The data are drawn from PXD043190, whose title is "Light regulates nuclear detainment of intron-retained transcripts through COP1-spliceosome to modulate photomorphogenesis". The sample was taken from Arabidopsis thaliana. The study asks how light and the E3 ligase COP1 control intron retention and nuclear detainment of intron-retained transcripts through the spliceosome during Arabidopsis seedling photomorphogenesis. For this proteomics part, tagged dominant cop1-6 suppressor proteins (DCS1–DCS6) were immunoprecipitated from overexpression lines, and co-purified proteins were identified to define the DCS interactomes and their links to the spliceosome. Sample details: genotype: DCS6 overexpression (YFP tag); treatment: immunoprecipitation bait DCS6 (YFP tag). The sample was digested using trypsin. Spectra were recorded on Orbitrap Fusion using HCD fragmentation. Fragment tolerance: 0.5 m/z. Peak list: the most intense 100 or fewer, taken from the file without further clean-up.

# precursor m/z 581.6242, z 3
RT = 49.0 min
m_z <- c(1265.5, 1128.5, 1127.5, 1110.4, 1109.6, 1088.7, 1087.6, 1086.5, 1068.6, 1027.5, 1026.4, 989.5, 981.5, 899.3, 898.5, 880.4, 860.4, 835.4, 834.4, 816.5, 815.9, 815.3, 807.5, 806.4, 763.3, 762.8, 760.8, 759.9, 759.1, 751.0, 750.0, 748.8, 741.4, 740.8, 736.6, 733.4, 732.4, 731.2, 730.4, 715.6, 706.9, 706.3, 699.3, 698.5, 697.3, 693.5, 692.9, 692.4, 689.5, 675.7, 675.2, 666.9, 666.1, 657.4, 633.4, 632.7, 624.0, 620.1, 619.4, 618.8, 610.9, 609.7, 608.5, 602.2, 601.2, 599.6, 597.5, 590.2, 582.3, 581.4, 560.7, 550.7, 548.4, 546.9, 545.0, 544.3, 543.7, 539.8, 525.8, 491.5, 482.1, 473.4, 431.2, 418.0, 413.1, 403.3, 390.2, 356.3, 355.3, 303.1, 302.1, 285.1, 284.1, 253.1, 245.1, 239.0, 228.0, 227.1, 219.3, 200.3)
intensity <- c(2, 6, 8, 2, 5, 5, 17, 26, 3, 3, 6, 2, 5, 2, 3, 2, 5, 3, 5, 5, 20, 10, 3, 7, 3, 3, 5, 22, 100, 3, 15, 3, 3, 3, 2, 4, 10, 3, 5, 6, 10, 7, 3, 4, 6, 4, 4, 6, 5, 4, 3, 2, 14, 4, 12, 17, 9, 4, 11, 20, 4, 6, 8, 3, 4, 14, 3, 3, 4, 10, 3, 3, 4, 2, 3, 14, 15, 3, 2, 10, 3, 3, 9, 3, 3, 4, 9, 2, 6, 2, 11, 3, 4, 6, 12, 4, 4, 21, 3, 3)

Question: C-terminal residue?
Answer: Residue: serine (S).

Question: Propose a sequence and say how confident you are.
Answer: LLGEDEPEKLQTHFS (very strong)

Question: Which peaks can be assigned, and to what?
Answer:
y13++ 759.1
y9 1086.5
b2 227.1
y9 iso1 1087.6
y13-H2O++ 750.0
y9++ 543.7
y11++ 666.1
y10-H2O++ 599.6
y5 619.4
y4 491.5
y6 732.4
y14++ 815.3
y3 390.2
y10++ 608.5
y2 253.1
y7 860.4
y12++ 730.4
y6 iso1 733.4
b3 284.1
b4 413.1
y8 989.5

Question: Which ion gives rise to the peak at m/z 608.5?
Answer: That's y10++ at m/z 608.5, in other words the last 10 residues (EPEKLQTHFS), charge 2+.

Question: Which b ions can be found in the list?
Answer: b2, b3 and b4.

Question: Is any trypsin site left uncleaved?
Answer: Yes, 1; the enzyme did not cut after K9.